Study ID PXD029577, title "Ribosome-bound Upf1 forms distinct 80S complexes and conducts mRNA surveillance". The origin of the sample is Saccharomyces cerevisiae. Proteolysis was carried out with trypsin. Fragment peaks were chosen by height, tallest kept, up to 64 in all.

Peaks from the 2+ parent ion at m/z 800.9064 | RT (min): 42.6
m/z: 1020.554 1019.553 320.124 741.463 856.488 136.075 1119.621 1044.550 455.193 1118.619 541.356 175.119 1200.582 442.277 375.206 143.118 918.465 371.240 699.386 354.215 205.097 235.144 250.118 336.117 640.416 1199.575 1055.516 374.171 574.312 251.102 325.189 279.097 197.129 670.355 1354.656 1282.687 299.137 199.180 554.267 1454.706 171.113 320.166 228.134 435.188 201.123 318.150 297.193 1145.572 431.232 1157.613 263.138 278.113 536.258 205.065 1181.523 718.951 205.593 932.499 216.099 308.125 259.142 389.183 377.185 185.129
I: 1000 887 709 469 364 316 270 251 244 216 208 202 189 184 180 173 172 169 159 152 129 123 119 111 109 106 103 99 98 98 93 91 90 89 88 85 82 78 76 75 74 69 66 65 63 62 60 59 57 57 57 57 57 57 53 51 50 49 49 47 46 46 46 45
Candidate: FGDYVYDTVVAPVR (confident)
Mods: none
Formula: C75H109N17O22
Calculated monoisotopic mass: 1599.7933 Da
Precursor mass error: +3.1 ppm
Matched intensity: 62%
From protein: TATA-binding protein-associated factor MOT1 (MOT1, P32333)
Protein positions: 363-376
Measured neutral mass: 1599.798 Da
Residues the ladder does not order: F1-G2, P12-V13
Peak identities: 175.119 = y1 +R | 371.240 = y3 +PV | 442.277 = y4 +A | 640.416 = y6 +VV | 741.463 = y7 +T | 856.488 = y8 +D | 1019.553 = y9 +Y | 1118.619 = y10 +V | 205.097 = b2 +FG | 320.124 = b3 +D | 354.215 = y3-NH3 | 143.118 = internal VA-CO | 171.113 = internal VA | 197.129 = internal PV | 201.123 = internal TV | 235.144 = internal YV-CO | 251.102 = internal DY-CO | 263.138 = internal YV | 279.097 = internal DY | 336.117 = internal GDY | 435.188 = internal GDYV | 136.075 = imm. Y | 1020.554 = y9 isotope | 1119.621 = y10 isotope